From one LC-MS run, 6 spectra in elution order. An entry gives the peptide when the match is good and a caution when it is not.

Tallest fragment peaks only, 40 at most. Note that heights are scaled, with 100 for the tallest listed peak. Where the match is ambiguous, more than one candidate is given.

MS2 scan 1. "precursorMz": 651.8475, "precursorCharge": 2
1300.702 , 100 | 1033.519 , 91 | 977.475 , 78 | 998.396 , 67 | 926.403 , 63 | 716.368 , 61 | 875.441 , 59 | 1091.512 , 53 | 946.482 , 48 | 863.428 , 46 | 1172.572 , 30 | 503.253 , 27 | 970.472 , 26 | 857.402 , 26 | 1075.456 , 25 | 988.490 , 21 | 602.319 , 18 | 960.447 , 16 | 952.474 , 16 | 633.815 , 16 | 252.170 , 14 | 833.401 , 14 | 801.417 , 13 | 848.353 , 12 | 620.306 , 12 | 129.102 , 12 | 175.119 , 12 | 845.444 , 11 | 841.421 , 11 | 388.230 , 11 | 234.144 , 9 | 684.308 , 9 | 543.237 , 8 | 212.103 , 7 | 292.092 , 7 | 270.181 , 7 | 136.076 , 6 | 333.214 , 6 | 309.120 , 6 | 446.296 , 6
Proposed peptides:
1. (+27.99)-KLSAGDQELVSK - likely, 70%
2. something unlisted - long shot, 30%
Annotation: 234.14 y2, 333.21 y3, 446.30 y4, 875.44 y8, 946.48 y9, 1033.52 y10, 270.18 b2, 857.40 b8, 970.47 b9, 252.17 b2-H2O, 952.47 b9-H2O, 129.10 a1

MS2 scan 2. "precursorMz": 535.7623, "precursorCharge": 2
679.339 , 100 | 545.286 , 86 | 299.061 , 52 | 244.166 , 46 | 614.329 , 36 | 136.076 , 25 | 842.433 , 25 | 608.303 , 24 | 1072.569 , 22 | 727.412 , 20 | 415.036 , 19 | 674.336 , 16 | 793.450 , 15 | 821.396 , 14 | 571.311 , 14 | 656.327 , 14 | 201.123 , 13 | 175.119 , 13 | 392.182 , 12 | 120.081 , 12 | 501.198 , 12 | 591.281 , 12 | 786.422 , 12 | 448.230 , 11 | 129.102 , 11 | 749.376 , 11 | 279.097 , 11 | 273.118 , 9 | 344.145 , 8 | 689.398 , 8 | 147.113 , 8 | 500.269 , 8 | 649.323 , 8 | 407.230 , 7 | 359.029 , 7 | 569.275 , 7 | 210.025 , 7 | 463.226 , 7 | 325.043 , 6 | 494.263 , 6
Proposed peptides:
1. (+27.99)-SYLANSYPK - very likely, 90%
Elemental formula: C49H71N11O16
Theoretical neutral mass: 1069.5080 Da
Annotation: 147.11 y1, 244.17 y2, 407.23 y3, 494.26 y4, 608.30 y5, 679.34 y6, 279.10 b2, 392.18 b3, 463.23 b4, 129.10 y1-H2O, 591.28 y5-NH3, 273.12 internal-ANS, 136.08 imm Y

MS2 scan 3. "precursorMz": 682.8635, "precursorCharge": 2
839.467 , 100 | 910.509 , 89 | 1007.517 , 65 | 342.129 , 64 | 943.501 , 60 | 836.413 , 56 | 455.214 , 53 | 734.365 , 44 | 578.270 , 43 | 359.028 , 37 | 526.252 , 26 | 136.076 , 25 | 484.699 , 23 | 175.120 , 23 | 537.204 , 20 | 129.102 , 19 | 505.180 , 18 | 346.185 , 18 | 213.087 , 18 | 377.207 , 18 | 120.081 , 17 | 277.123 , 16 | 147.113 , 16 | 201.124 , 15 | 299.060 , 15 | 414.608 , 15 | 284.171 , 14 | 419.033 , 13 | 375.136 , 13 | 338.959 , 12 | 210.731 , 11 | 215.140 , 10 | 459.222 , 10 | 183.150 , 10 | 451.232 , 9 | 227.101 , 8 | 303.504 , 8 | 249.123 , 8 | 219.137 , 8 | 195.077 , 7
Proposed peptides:
1. (+27.99)-SPELAAAATQLHK - very likely, 85%
2. something unlisted - long shot, 15%
Elemental formula: C59H97N17O20
Theoretical neutral mass: 1363.7096 Da
Annotation: 147.11 y1, 284.17 y2, 839.47 y8, 910.51 y9, 213.09 b2, 342.13 b3, 455.21 b4, 526.25 b5, 129.10 y1-H2O, 195.08 b2-H2O

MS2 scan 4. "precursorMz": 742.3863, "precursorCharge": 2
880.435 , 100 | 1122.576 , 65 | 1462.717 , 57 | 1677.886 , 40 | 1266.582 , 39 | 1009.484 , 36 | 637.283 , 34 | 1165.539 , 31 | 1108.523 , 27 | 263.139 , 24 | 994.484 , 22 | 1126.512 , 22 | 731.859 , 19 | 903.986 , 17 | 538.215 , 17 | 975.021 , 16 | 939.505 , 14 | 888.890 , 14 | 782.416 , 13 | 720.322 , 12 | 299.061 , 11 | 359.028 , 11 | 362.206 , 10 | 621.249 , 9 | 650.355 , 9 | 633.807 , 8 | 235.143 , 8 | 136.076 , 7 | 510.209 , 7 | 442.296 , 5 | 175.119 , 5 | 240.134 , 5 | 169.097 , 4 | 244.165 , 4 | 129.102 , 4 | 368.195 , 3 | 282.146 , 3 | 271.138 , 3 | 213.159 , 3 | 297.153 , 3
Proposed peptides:
1. VYVLEPEDD(-18.01)VVPK - toss-up, 40%
2. VYVLEPED(-18.01)DVVPK - toss-up, 40%
3. VYVLEPE(-18.01)DDVVPK - long shot, 10%
Annotation, taking the likeliest candidate: 244.17 y2, 442.30 y4, 880.44 y8, 1009.48 y9, 1122.58 y10, 263.14 b2, 362.21 b3, 129.10 y1-H2O, 235.14 a2, 538.22 internal-PEDD(-18.01)V, 637.28 internal-PEDD(-18.01)VV, 136.08 imm Y

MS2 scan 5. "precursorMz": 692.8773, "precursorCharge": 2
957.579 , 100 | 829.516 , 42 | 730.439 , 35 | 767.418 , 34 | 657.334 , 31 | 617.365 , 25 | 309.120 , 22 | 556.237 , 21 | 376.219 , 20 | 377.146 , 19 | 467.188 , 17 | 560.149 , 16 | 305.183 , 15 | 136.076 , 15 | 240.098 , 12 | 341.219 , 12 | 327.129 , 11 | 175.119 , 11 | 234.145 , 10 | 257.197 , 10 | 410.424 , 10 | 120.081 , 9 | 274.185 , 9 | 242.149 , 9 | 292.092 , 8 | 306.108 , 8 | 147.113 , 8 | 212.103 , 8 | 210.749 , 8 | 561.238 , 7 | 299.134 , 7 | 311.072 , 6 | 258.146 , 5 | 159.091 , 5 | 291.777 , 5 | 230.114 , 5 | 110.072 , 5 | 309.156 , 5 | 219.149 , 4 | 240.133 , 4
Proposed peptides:
1. (+27.99)-NPSTGAVLQIAASK - very likely, 90%
Elemental formula: C59H101N17O21
Theoretical neutral mass: 1383.7358 Da
Annotation: 147.11 y1, 234.15 y2, 305.18 y3, 376.22 y4, 617.37 y6, 730.44 y7, 829.52 y8, 957.58 y10, 240.10 b2, 327.13 b3, 556.24 b6, 309.12 b3-H2O, 467.19 b5-H2O, 212.10 a2, 299.13 a3, 230.11 internal-TGA, 242.15 internal-LQ, 341.22 internal-VLQ

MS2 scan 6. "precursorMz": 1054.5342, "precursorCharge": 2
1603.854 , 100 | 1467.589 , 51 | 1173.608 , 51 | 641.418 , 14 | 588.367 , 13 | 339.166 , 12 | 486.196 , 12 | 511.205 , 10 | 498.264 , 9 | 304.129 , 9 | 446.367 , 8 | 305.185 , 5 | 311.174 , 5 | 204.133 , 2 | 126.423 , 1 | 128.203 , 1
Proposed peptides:
1. EAGVM(+15.99)PVAYSPLC(+57.02)QGLLTGK isolated at M+1 - very likely, 90%
Elemental formula: C92H151N23O29S2
Theoretical neutral mass: 2106.0489 Da
Annotation: 204.13 y2, 305.19 y3, 588.37 y6, 1173.61 y11, 1603.85 y15, 339.17 b4-H2O, 486.20 b5-H2O, 304.13 internal-GVM(+15.99)

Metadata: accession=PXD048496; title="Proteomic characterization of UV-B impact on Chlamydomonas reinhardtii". The sample under study is from Chlamydomonas reinhardtii. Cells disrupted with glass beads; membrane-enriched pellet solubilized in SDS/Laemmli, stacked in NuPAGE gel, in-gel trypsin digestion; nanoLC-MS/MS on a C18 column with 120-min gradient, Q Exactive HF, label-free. Recorded for this sample: material: cells, membrane-enriched pellet; treatment: UV-B; time: 16 h; medium: High Salt Medium. The peptides come from proteins digested with trypsin. The peptides were measured on Q Exactive HF.